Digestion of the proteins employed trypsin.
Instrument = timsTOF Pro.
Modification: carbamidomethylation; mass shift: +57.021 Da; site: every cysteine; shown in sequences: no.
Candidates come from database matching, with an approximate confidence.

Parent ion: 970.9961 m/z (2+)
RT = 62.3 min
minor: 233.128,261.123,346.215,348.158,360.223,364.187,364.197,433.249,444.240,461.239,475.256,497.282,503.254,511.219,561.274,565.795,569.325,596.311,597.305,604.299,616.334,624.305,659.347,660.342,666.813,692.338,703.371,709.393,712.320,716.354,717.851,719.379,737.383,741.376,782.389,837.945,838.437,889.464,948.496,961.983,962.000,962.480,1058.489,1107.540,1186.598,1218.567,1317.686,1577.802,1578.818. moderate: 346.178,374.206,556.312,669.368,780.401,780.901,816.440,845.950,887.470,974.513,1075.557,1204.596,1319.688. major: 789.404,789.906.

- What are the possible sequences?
  YSLPYIETSAFTAHNVK - 99%

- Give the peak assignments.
  int. PY-CO 233.128 | int. PY 261.123 | b3-H2O 346.178 | y3 360.223 | b3 364.187 | int. LPY 374.206 | y8 2+ 444.240 | b4 461.239 | y4 497.282 | int. PYIE 503.254 | a5 596.311 | int. PYIET 604.299 | b5 624.305 | y12 2+ 659.347 | y6 669.368 | a6 709.393 | b6-H2O 719.379 | b6 737.383 | y14-H2O 2+ 780.401 | y14-NH3 2+ 780.901 | b14-H2O 2+ 782.389 | y14 2+ 789.404 | y14 2+ M+1 789.906 | y7 816.440 | y15 2+ 845.950 | y8 887.470 | y16 2+ 889.464 | precursor-H2O 2+ 961.983 | precursor-NH3 2+ 962.480 | y9 974.513 | y10 1075.557 | b10-H2O 1107.540 | y11-H2O 1186.598 | y11 1204.596 | y12 1317.686 | y14 1577.802 | y14 M+1 1578.818